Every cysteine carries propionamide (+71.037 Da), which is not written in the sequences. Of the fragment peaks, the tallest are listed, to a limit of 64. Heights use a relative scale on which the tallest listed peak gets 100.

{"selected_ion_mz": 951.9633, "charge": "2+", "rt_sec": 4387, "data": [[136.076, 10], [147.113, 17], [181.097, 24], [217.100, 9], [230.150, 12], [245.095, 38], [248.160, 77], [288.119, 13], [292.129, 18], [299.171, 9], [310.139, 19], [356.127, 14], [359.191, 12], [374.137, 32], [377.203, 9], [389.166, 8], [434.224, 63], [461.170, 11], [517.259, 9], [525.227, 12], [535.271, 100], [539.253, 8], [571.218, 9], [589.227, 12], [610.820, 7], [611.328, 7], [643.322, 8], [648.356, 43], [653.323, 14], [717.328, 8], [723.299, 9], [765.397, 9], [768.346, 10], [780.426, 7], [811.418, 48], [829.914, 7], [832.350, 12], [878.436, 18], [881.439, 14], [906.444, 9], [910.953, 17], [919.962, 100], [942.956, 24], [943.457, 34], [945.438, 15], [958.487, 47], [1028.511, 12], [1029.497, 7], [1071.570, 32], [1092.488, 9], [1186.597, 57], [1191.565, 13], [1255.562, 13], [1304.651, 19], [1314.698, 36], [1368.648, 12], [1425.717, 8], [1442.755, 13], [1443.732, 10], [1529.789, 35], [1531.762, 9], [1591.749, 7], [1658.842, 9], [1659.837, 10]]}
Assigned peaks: none
Call: no peptide assigned

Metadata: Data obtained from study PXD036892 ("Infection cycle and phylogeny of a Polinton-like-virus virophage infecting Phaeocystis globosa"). Conditions of this sample: method: Q Exactive HF. Proteolysis: trypsin. The spectra were recorded with HCD fragmentation.